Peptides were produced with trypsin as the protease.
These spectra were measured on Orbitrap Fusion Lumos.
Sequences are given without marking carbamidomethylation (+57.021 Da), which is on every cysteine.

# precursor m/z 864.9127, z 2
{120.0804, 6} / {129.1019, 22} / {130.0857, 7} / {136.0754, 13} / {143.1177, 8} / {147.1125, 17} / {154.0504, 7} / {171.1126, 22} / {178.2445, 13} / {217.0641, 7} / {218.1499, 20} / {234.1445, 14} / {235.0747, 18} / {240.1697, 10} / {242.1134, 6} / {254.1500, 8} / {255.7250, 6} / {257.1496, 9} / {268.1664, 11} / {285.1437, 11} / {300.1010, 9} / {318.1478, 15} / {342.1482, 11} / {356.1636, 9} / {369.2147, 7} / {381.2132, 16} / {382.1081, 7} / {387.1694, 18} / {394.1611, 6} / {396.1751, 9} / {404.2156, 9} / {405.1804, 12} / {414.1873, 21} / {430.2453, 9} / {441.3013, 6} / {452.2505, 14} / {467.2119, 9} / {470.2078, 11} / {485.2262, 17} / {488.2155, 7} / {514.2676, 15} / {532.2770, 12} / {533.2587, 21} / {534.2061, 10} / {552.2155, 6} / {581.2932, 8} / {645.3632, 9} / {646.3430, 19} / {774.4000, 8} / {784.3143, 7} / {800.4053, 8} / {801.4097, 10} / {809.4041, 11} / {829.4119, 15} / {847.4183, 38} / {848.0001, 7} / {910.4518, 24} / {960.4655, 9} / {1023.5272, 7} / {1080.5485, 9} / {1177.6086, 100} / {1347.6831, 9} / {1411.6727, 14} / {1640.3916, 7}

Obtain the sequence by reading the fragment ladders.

Precursor: m/z 864.9127; charge: 2+; neutral mass: 1727.811 Da.

Starting from water plus a proton (19.018), the y series reads from the C-terminus:
y1 147.1125: +128.0947 = K
y2 218.1499: +71.0374 = A
y(n) 404.2156: +186.0657 = a gap consistent with W, or A + D, or E + G
y(n) 533.2587: +129.0431 = E
y(n) 646.3430: +113.0843 = L/I
y(n) 809.4041: +163.0611 = Y
y(n) 910.4518: +101.0477 = T
y(n) 1023.5272: +113.0754 = L/I
y(n) 1080.5485: +57.0213 = G
y(n) 1177.6086: +97.0601 = P
y(n) 1411.6727: +234.0641 = a gap consistent with M(+15.99) + S
Whole peptide (MH+) minus the last y ion: 317.15 = a gap of unknown composition

b ladder (N-terminus first), start = proton (1.007):
b2 171.1126: +170.1053 = a gap consistent with A + V, or G + L/I
b3 318.1478: +147.0352 = M(+15.99)
b4 405.1804: +87.0326 = S
b5 552.2155: +147.0351 = M(+15.99)

What the steps support is (170.1053 Da)M[+15.9949]SM[+15.9949]PGLTYLE(186.0657 Da)AK; they leave the rest open. Mass does not tell L from I, so L stands for either.

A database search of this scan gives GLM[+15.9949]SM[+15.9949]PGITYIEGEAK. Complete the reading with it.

170.1053 = GL (calculated 170.106)
186.0657 = GE (calculated 186.064)
Total: 1727.811 Da calculated, 1727.811 Da from the precursor.

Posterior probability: 0.99
Assigned peaks: y1-H2O (129.1019), y1-NH3 (130.0857), imm(Y) (136.0754), a2 (143.1177), y1 (147.1125), b2 (171.1126), M[+15.9949]S-H2O internal (217.0641), y2 (218.1499), M[+15.9949]S internal (235.0747), b3-CH4SO (254.1500), PGI internal (268.1664), b3 (318.1478), PGIT internal (369.2147), M[+15.9949]SM[+15.9949] internal (382.1081), b4-H2O (387.1694), y4 (404.2156), b4 (405.1804), b5-CH4SO (488.2155), PGITY internal (532.2770), y5 (533.2587), b5-H2O (534.2061), b5 (552.2155), PGITYI internal (645.3632), y6 (646.3430), y7 (809.4041), y8 (910.4518), y9 (1023.5272), y10 (1080.5485), y11 (1177.6086), y13-CH4SO (1347.6831), y13 (1411.6727)